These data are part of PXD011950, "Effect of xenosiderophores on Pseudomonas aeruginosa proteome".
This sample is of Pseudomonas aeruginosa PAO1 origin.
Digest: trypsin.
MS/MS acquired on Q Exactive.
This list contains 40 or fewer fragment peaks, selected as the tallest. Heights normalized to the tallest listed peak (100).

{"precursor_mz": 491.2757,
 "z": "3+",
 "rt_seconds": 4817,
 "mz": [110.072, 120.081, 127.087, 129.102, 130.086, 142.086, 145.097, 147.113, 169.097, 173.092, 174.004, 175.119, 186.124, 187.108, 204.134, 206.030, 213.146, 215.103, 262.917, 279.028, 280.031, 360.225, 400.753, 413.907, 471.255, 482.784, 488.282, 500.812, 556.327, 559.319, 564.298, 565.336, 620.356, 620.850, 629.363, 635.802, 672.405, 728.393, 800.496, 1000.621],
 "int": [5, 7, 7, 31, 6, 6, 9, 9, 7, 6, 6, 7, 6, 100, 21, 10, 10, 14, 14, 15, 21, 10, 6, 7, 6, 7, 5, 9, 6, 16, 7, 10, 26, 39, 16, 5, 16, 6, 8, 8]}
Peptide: DVQESLKLAQGVGK
ID confidence: 0.99
Mods: none
Monoisotopic mass: 1470.8042 Da
Precursor mass error: +0.7 ppm
Share of listed intensity explained: 69%
Bond coverage: 10 of 13
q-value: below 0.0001
Source protein: Transcriptional regulatory protein AlgP (algP, P15276)
Protein positions: 108-121
Taxon: Pseudomonas aeruginosa
Precursor neutral mass: 1470.805 Da
Order not fixed by the main ion series: D1-V2, S5-L6, G11-V12
Assigned peaks: 129.102: y1-H2O, 130.086: y1-NH3, 147.113: y1, 186.124: y2-H2O, 187.108: a2, 204.134: y2, 215.103: b2, 360.225: y4, 400.753: y8²⁺, 471.255: y5-NH3, 488.282: y5, 500.812: y10²⁺, 556.327: y11-H2O²⁺, 559.319: y6, 565.336: y11²⁺, 620.356: y12-H2O²⁺, 620.850: y12-NH3²⁺, 629.363: y12²⁺, 672.405: y7, 800.496: y8, 1000.621: y10